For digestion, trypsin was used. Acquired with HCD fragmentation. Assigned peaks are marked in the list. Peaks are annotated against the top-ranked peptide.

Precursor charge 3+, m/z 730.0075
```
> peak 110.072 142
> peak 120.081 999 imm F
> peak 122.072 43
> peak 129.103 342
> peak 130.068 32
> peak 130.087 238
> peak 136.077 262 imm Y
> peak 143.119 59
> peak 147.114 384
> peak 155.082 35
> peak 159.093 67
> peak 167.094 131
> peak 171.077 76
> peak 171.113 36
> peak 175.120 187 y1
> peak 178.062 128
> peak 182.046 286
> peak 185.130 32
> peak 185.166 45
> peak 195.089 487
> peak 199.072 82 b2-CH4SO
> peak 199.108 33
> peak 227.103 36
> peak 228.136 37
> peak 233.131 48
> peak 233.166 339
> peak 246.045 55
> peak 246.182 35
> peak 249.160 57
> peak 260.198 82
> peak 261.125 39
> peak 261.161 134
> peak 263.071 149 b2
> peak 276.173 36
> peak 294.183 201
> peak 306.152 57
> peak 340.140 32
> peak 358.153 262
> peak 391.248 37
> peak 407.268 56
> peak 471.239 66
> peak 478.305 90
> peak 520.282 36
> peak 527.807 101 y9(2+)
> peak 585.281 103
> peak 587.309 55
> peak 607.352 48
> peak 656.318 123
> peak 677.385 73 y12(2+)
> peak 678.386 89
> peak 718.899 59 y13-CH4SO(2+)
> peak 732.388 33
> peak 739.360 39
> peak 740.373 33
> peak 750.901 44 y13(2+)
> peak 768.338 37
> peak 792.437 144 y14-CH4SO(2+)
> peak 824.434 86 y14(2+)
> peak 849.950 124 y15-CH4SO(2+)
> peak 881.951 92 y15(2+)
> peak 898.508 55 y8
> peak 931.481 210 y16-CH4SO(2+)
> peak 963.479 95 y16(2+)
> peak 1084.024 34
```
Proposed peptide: DM(ox)YDFM(ox)ALDRPSTPLIDR (confidence 90%)
Mass error: +1.4 ppm; Precursor neutral mass: 2187.001 Da; Order taken from the database: D1-M2, A7-D9, P11-D17